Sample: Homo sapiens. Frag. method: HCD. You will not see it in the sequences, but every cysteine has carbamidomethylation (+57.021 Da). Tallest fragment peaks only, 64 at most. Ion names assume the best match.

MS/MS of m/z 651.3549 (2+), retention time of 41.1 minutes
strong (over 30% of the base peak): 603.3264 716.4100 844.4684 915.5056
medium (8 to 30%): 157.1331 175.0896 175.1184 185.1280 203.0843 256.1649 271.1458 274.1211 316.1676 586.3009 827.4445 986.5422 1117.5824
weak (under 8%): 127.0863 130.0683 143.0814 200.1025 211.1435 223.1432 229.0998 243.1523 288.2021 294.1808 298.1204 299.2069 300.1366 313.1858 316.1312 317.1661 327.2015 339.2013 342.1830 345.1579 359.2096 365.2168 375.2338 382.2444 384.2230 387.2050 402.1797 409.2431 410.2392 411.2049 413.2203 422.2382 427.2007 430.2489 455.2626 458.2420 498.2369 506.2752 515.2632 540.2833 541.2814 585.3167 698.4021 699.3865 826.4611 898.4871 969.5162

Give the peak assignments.
175.1184 = y1+ +R; 288.2021 = y2+ +I; 375.2338 = y3+ +S; 506.2752 = y4+ +M; 603.3264 = y5+ +P; 716.4100 = y6+ +L; 844.4684 = y7+ +Q; 915.5056 = y8+ +A; 986.5422 = y9+ +A; 1117.5824 = y10+ +M; 185.1280 = b2+ +LA; 316.1676 = b3+ +M; 387.2050 = b4+ +A; 458.2420 = b5+ +A; 586.3009 = b6+ +Q; 699.3865 = b7+ +L; 585.3167 = y5-H2O+; 698.4021 = y6-H2O+; 826.4611 = y7-H2O+; 827.4445 = y7-NH3+; 898.4871 = y8-NH3+; 969.5162 = y9-NH3+; 157.1331 = a2+; 359.2096 = a4+; 430.2489 = a5+; 143.0814 = internal AA; 175.0896 = internal AM-CO; 200.1025 = internal AQ; 203.0843 = internal AM; 211.1435 = internal LP; 229.0998 = internal PM; 274.1211 = internal AMA; 298.1204 = internal PMS-H2O; 313.1858 = internal AQL; 316.1312 = internal PMS; 339.2013 = internal QLP; 342.1830 = internal LPM; 345.1579 = internal AMAA; 384.2230 = internal AAQL; 402.1797 = internal MAAQ; 410.2392 = internal AQLP

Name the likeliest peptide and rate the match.
* LAMAAQLPMSIR (prob. 0.99)

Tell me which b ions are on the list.
b2, b3, b4, b5, b6 and b7.

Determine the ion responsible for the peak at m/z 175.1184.
m/z 175.1184 is labelled y1+, which refers to the last residue (R), charge 1+.

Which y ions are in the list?
y1, y2, y3, y4, y5, y6, y7, y8, y9 and y10.

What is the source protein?
AT-rich interactive domain-containing protein 3A (ARID3A, Q99856), residues 483 to 494.